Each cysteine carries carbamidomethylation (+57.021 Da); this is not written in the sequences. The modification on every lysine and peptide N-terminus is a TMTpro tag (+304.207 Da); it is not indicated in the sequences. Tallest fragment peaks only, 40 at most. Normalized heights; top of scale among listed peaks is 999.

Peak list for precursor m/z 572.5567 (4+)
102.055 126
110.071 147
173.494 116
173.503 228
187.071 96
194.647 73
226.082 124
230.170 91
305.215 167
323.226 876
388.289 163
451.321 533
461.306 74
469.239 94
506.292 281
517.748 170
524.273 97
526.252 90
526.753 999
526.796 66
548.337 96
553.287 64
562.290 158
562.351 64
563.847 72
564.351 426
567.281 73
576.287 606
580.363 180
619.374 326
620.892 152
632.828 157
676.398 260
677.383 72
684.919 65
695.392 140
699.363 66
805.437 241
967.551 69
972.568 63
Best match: YGSSHTDVIVTENEK
Confidence: high
Modified residues: only the fixed ones | Formula: C87[13C]14H161N21[15N]4O34 | Theoretical neutral mass: 2286.1989 Da | Explained intensity: 50% | Bond coverage: 7 of 14 | Protein: Delta-1-pyrroline-5-carboxylate synthase (Aldh18a1, Q9Z110) | Protein positions: 691-705 | Measured neutral mass: 2286.198 Da | Order not fixed by the main ion series: Y1-S4, H5-T6, V10-N13
Assigned peaks:
102.055 126 imm(E)
110.071 147 imm(H)
173.494 116 unassigned
173.503 228 unassigned
187.071 96 unassigned
194.647 73 unassigned
226.082 124 unassigned
230.170 91 unassigned
305.215 167 cleaved tag
323.226 876 unassigned
388.289 163 unassigned
451.321 533 y1
461.306 74 unassigned
469.239 94 b6²⁺
506.292 281 unassigned
517.748 170 b7-H2O²⁺
524.273 97 unassigned
526.252 90 unassigned
526.753 999 b7²⁺
526.796 66 unassigned
548.337 96 unassigned
553.287 64 unassigned
562.290 158 unassigned
562.351 64 y2-H2O
563.847 72 unassigned
564.351 426 unassigned
567.281 73 b8-H2O²⁺
576.287 606 b8²⁺
580.363 180 y2
619.374 326 unassigned
620.892 152 unassigned
632.828 157 b9²⁺
676.398 260 y3-H2O
677.383 72 y3-NH3
684.919 65 unassigned
695.392 140 unassigned
699.363 66 b4
805.437 241 y4-H2O
967.551 69 unassigned
972.568 63 unassigned

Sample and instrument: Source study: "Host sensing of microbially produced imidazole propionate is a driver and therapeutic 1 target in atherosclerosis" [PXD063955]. Sample species: Mus musculus. Protease: trypsin. Precursors were fragmented using HCD; instrument: Orbitrap Fusion.